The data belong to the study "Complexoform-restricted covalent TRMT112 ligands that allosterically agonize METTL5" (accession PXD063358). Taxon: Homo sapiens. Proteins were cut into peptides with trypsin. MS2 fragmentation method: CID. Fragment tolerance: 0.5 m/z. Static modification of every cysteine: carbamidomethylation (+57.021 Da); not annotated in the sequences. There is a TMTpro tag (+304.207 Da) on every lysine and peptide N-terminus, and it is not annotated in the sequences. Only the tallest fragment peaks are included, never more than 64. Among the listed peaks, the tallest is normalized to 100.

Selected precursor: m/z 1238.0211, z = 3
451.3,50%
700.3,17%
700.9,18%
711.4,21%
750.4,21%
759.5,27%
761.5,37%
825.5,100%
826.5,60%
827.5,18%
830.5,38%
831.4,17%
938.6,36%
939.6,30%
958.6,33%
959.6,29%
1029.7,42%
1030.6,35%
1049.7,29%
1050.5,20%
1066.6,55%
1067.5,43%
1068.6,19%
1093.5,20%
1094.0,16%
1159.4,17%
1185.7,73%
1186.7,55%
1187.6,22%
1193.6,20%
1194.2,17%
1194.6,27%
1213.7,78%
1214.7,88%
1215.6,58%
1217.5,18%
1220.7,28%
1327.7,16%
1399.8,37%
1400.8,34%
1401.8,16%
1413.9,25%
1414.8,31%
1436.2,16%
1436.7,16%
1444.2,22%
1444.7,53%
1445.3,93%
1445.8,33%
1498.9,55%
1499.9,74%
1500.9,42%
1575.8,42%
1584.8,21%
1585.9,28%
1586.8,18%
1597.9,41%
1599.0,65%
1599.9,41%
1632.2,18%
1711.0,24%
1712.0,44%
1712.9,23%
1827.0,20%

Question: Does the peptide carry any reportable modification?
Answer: Yes, list oxidation on M27.

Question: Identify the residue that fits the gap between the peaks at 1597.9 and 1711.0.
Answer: Here the gap is 113.1, a match for leucine or isoleucine (L/I) with its residue mass of 113.1.

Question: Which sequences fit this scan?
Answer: LDLLAQAGVDVVVLDSSQGNSIFQINM(ox)IK
Assignment confidence: high
Runners-up: none

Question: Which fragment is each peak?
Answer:
ion	m/z
y1	451.3
y3	711.4
b4	759.5
y4	825.5
y4 13C	826.5
b5	830.5
b5 13C	831.4
y5	938.6
b6	958.6
b7	1029.7
b7 13C	1030.6
y6	1066.6
y6 13C	1067.5
b19++	1093.5
b9	1185.7
b9 13C	1186.7
b21++	1193.6
y7	1213.7
b11	1399.8
b11 13C	1400.8
y9	1413.9
b25++	1444.7
b12	1498.9
y11	1584.8
b13	1597.9
b14	1711.0
y12	1712.9